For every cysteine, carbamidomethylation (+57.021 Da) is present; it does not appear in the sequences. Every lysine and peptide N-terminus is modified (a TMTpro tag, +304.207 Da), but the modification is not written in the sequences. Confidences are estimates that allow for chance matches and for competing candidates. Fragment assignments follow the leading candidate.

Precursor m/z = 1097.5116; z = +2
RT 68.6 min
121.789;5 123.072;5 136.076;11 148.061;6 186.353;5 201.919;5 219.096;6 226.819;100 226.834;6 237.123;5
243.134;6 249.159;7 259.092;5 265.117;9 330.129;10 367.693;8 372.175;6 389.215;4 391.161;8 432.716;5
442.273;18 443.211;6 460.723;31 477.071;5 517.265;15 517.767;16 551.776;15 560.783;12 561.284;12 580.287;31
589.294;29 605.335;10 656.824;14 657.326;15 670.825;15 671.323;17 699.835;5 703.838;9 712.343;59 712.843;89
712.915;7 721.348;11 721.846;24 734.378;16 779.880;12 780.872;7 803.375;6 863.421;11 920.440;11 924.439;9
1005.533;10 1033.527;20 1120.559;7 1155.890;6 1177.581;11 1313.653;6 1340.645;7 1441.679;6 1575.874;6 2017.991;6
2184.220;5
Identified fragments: {"148.061": "y1", "219.096": "y2", "442.273": "b1", "605.335": "b2", "734.378": "b3", "863.421": "b4", "920.440": "b5", "1033.527": "b6", "1120.559": "b7", "1177.581": "b8", "589.294": "b8++", "1340.645": "b9", "670.825": "b9++", "1441.679": "b10", "721.348": "b10++", "330.129": "y3-H2O", "580.287": "b8-H2O++", "712.343": "b10-H2O++", "1005.533": "a6", "372.175": "internal-LEE", "443.211": "internal-LEEA", "136.076": "immonium Y", "671.323": "b9++ isotope", "712.843": "b10-H2O++ isotope"}
Assignment: HYEEGLSGYTYLEEAE (confidence 99%)
Elemental formula: C92[13C]7H141N19[15N]2O35; Calculated mass: 2193.0074 Da; Error: +0.5 ppm; Intensity explained: 50%; Cleavages seen: 12 of 15; Protein: Biosynthetic arginine decarboxylase (speA, Q6MQU4); Position in protein: 647-662; Order taken from the database: Y11-E14

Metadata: Sample source (organism): Bdellovibrio bacteriovorus HD100. The sample: strain: HD100 and K-12 MG1655; material: cell pellet; genotype: wild type; medium: Ca/HEPES buffer. Enzyme: trypsin. Spectrometer: Orbitrap Fusion Lumos.